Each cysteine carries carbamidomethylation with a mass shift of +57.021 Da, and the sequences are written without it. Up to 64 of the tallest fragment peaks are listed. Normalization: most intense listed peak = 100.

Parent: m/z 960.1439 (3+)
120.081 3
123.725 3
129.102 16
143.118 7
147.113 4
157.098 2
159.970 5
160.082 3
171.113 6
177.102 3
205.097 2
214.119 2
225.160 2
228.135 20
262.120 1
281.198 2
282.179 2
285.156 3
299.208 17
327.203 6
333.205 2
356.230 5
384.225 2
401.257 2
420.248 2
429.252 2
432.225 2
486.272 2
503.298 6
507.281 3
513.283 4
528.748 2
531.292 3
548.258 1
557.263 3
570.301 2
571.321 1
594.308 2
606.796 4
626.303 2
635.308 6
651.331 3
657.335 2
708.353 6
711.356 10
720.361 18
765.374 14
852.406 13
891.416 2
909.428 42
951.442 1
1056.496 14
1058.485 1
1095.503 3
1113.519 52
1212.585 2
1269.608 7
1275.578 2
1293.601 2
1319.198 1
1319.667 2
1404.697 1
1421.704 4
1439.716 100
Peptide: unassigned
Precursor neutral mass: 2877.410 Da

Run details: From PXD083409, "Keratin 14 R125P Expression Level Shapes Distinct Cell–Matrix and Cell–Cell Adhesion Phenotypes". Sample species: Homo sapiens. The study asks how the expression level of the dominant keratin 14 R125P mutation, which causes epidermolysis bullosa simplex, reshapes the adhesome and matrisome. Integrin adhesion complexes were isolated from isogenic human keratinocyte lines expressing defined ratios of wild-type and mutant K14 and quantified by label-free spectral-count proteomics. The sample: material: integrin adhesion complexes from keratinocytes; time: 72 h culture; extract: DTBP-crosslinked integrin adhesion complex isolation, in-gel trypsin digestion. Digestion was done with trypsin. The mass spectrometer was Q Exactive HF.